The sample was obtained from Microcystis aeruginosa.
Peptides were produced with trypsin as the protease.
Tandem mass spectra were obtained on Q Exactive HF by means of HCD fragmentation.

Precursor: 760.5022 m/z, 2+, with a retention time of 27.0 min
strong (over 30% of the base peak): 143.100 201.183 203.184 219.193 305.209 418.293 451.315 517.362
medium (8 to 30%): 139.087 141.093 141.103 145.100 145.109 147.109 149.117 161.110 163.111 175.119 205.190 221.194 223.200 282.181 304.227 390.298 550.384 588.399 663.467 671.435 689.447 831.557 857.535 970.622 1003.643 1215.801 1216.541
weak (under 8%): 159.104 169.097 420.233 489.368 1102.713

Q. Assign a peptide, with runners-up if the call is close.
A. (itraq8)-LVATPALVK(itraq8), 99%

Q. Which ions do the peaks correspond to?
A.
- 141.10: int. PA-CO
- 169.10: int. PA
- 282.18: int. PAL
- 305.21: cleaved tag
- 390.30: a1
- 418.29: b1
- 451.32: y1
- 489.37: a2
- 517.36: b2
- 550.38: y2
- 588.40: b3
- 663.47: y3
- 671.44: b4-H2O
- 689.45: b4
- 831.56: y5
- 857.54: b6
- 970.62: b7
- 1003.64: y7
- 1102.71: y8

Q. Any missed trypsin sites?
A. Missed cleavages: none.

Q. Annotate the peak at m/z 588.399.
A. What appears at m/z 588.399 is b3, namely the first 3 residues (LVA), charge 1+.